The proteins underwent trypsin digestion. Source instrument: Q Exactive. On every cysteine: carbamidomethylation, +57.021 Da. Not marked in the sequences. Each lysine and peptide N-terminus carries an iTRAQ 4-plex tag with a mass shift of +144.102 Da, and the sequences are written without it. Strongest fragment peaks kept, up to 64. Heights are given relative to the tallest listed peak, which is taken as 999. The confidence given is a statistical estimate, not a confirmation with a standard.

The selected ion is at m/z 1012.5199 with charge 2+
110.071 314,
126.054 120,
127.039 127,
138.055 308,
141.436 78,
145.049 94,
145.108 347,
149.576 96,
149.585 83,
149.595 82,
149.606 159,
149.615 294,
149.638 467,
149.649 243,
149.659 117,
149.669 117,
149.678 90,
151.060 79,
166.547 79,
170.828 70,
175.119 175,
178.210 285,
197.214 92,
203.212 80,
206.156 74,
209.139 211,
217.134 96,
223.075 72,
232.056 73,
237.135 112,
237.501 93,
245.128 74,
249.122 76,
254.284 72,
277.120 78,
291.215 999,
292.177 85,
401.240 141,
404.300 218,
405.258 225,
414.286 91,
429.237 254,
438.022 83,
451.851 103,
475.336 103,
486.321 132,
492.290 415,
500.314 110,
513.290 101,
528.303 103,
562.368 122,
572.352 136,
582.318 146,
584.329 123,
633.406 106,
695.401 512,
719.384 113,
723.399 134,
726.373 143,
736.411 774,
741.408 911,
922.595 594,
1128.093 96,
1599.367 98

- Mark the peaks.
  110.071: immonium H
145.108: whole tag
291.215: y1
292.177: b1
401.240: a2
404.300: y2
429.237: b2
475.336: y3
500.314: a3
528.303: b3
562.368: y4
633.406: y5
726.373: b5-CH4SO

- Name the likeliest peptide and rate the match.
  FHVM[Oxidation]DVQGSTEASAIK
P(correct): 99%
Other candidates: nothing close